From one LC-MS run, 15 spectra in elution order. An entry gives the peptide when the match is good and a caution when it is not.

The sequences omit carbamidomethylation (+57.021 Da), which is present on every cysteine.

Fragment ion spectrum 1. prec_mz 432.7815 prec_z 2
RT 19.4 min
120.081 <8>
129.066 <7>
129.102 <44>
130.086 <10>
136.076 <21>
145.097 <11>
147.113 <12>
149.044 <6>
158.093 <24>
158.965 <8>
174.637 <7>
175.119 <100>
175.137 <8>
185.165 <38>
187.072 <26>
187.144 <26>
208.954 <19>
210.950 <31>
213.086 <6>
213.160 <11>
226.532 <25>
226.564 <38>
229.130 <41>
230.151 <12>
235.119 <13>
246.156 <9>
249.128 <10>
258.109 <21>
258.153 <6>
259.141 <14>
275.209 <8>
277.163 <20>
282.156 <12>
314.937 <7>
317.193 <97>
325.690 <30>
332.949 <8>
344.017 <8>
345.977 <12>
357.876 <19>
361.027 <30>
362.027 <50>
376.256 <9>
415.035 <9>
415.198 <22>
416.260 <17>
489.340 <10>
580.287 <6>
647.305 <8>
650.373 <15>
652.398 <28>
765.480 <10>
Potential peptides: {"VLYLTKK": 0.90}
Modifications: none; Calculated mass: 863.5480 Da; Backbone bonds with an ion: 6 of 6
Interpreted peaks: y1+ +K (147.11), y2+ +K (275.21), y3+ +T (376.26), y4+ +L (489.34), y5+ +Y (652.40), y6+ +L (765.48), b2+ +VL (213.16), y1-H2O+ (129.10), y1-NH3+ (130.09), a2+ (185.17), Imm-Y (136.08)

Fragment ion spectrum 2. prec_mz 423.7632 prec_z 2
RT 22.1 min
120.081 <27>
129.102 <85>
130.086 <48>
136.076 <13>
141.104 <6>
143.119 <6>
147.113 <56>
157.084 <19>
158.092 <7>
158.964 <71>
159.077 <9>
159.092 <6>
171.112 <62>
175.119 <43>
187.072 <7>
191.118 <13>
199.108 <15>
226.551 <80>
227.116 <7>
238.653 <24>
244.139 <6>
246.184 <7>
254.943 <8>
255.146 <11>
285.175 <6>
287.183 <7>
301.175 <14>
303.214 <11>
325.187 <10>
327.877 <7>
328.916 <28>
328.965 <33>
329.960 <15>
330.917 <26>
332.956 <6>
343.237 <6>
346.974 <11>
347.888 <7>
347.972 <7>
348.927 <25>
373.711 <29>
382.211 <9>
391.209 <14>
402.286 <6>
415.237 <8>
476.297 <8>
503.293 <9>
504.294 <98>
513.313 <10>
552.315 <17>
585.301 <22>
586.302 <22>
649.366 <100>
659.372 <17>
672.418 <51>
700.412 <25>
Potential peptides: {"SRFLPVK": 0.65}
Interpreted peaks: y1+ +K (147.11), y2+ +V (246.18), y3+ +P (343.24), b2+ +SR (244.14), b3+ +F (391.21), b4+ +L (504.29), b5++ +P (301.18), b6+ +V (700.41), y1-H2O+ (129.10), y1-NH3+ (130.09), b2-NH3+ (227.12), a4+ (476.30), a6+ (672.42), Imm-F (120.08)

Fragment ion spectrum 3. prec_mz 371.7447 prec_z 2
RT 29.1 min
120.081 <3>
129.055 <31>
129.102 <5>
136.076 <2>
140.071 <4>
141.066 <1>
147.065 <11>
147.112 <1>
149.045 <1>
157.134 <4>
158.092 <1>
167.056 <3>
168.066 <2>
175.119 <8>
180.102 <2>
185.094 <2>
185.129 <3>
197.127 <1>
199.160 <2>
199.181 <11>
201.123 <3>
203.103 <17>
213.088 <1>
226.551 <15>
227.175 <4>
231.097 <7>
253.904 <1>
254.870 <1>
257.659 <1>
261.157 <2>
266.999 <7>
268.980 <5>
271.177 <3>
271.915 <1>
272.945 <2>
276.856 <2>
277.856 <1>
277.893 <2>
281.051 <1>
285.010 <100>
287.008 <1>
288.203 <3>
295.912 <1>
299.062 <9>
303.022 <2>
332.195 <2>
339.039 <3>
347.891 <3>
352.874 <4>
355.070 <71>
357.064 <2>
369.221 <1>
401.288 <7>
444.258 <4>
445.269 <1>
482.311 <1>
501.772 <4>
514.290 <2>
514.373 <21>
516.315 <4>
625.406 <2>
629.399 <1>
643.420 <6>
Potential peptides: {"LLALANK": 0.90}
Modifications: none; Calculated mass: 741.4749 Da; Backbone bonds with an ion: 6 of 6
Interpreted peaks: y1+ +K (147.11), y2+ +N (261.16), y3+ +A (332.20), y4+ +L (445.27), y5+ +A (516.32), y6+ +L (629.40), b2+ +LL (227.18), y1-H2O+ (129.10), a2+ (199.18)

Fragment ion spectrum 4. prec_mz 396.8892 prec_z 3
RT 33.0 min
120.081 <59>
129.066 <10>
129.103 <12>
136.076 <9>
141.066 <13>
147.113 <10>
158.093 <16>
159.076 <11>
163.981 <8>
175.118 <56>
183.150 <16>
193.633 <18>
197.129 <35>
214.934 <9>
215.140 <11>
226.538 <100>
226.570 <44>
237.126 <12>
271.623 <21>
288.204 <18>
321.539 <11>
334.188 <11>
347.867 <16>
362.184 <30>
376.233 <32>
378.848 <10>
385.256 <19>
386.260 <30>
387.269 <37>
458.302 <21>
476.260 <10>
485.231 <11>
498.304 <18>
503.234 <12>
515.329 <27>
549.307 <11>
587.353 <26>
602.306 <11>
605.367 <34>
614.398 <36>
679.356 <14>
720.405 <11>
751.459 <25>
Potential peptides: no confident match

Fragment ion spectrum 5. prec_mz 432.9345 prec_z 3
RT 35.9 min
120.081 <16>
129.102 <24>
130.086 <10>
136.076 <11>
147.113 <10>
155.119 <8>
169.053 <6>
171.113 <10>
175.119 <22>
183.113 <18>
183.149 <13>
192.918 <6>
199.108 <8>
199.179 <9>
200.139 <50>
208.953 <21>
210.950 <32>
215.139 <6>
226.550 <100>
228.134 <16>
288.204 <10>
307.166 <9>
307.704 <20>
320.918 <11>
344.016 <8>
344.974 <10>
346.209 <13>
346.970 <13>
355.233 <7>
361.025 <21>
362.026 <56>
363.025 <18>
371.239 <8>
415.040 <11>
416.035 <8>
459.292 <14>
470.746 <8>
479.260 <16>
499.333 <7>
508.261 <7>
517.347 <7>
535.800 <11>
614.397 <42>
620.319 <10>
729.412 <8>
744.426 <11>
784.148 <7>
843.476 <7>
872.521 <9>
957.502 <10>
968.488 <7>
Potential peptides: {"TPILKDGIIAQK": 0.90}
Modifications: none; Calculated mass: 1295.7813 Da; Backbone bonds with an ion: 6 of 11
Interpreted peaks: y1+ +K (147.11), y3+ +AQ (346.21), y4+ +I (459.29), y7+ +DGI (744.43), y8+ +K (872.52), b2+ +TP (199.11), y1-H2O+ (129.10), y1-NH3+ (130.09), a2+ (171.11)

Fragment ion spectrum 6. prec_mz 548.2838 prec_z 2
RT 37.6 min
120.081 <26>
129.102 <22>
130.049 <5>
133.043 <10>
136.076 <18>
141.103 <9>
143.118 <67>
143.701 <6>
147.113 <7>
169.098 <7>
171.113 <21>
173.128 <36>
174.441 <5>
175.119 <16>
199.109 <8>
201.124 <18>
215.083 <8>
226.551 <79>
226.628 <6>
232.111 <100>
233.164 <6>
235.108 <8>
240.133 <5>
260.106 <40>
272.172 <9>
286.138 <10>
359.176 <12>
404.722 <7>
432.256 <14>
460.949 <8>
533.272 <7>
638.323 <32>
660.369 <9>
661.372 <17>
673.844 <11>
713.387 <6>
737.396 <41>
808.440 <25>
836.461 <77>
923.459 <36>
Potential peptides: {"CVVVSVNYR": 0.70}
Interpreted peaks: y1+ +R (175.12), y5+ (638.32), y6+ +V (737.40), y7+ +V (836.46), b2+ +CV (260.11), b3+ +V (359.18), a1+ (133.04), a2+ (232.11), Imm-Y (136.08)

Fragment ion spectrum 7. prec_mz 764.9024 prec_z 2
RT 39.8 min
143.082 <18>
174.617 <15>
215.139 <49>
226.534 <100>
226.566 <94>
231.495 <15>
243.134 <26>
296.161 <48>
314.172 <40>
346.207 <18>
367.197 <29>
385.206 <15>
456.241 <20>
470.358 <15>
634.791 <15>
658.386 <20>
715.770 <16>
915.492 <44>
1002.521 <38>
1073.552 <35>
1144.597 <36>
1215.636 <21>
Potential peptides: {"ALEADTTPKAGDAIR": 0.55}
Interpreted peaks: y11+ (1144.60), y12+ +A (1215.64), b3+ +ALE (314.17), b4+ +A (385.21), b3-H2O+ (296.16), b4-H2O+ (367.20)

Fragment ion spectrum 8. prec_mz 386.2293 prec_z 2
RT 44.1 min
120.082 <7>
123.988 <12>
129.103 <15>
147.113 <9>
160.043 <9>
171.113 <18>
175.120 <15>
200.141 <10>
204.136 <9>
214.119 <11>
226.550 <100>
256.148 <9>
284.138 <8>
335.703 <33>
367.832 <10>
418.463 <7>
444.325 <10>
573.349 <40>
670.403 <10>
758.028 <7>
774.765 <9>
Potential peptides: no peptide assigned

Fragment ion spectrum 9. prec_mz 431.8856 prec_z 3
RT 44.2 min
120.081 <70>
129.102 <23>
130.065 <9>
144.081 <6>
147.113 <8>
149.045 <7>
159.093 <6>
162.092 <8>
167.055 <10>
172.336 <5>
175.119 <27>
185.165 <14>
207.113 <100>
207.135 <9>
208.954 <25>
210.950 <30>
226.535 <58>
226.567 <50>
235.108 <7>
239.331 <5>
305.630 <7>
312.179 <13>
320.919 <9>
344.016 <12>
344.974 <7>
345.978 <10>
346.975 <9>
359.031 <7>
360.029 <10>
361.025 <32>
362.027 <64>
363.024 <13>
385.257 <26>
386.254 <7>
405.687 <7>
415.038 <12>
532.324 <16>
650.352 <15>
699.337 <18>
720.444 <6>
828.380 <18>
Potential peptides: no reliable match

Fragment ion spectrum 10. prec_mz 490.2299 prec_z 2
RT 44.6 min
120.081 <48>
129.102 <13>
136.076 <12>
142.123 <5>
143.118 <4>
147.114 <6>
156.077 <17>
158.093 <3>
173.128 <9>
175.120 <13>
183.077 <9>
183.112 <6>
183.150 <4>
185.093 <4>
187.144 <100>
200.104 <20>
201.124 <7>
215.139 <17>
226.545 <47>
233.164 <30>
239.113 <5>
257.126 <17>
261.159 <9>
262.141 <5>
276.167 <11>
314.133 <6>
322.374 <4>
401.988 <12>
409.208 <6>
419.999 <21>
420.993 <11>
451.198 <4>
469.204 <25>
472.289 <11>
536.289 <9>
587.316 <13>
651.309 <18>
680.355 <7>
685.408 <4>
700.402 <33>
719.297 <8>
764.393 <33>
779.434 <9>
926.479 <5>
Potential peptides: no peptide assigned

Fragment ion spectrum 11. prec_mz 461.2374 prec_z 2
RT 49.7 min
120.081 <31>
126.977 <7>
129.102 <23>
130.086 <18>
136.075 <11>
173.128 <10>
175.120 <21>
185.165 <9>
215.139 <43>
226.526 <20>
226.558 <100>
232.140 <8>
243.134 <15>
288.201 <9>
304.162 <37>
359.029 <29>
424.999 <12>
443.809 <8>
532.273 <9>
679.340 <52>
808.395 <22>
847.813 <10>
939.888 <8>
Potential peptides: {"IEFLDER": 0.90}
Modifications: none; Calculated mass: 920.4603 Da; Backbone bonds with an ion: 4 of 6
Interpreted peaks: y1+ +R (175.12), y2+ +E (304.16), y4+ +LD (532.27), y5+ +F (679.34), b2+ +IE (243.13), a2+ (215.14), Imm-F (120.08)

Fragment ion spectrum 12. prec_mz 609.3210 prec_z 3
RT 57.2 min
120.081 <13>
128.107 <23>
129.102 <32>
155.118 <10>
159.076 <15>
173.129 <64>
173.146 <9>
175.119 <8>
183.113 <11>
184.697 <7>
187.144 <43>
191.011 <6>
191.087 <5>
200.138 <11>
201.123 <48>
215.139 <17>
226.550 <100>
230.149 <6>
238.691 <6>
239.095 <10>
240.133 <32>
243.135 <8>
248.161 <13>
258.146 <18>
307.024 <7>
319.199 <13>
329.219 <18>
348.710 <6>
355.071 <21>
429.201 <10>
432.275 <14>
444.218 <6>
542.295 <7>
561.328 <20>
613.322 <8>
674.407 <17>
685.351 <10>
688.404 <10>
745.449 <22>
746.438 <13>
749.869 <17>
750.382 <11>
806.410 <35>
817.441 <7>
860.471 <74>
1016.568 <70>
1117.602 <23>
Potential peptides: unidentified
Part of the spectrum fits: VTGVDAIELATK (2+, m/z 608.84): b2+ (201.12), y2+ (248.16), b3+ (258.15), y3+ (319.20), y5+ (561.33), y6+ (674.41), y7+ (745.45), y8+ (860.47), y10+ (1016.57)

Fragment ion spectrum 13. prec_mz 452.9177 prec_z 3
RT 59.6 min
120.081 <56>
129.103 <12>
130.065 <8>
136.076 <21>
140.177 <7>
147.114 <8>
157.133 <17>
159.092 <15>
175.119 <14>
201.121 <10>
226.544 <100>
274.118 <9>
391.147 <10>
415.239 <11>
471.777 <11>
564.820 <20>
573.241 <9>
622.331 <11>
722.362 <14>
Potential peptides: {"LDWLAQDALRR": 0.98}
Modifications: none; Calculated mass: 1355.7310 Da; Backbone bonds with an ion: 5 of 10
Interpreted peaks: y1+ +R (175.12), y7++ (415.24), y8++ +L (471.78), y9++ +W (564.82), y10++ +D (622.33), a2+ (201.12), Imm-W (159.09)

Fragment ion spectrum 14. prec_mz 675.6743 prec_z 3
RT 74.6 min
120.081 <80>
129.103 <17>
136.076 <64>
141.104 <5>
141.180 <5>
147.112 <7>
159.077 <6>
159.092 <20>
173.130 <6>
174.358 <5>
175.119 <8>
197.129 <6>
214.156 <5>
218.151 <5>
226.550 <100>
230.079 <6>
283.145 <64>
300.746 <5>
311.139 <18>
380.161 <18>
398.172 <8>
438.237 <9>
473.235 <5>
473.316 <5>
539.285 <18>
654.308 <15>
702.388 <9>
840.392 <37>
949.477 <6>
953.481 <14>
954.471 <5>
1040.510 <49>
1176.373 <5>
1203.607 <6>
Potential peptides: unidentified
Part of the spectrum fits: FYSLWDTGYAK (2+, m/z 675.82): y1+ (147.11), y2+ (218.15), b2+ (311.14), b3+ (398.17), y4+ (438.24), y5+ (539.29), y6+ (654.31), y7+ (840.39), y9+ (1040.51)

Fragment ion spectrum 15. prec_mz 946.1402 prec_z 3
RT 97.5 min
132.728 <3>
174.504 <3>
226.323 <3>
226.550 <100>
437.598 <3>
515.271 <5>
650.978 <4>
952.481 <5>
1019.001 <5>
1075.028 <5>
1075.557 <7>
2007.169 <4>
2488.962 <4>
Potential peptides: {"TSGLESLLFDDFFNKAVHTAQPGWR": 0.60}
Interpreted peaks: y4+ (515.27), y8+ (952.48), y18++ (1075.03)

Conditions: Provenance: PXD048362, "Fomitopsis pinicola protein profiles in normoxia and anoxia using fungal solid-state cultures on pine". The sample comes from Fomitopsis pinicola. Cleaved with trypsin. The mass spectrometer used for acquisition was Orbitrap Exploris 480.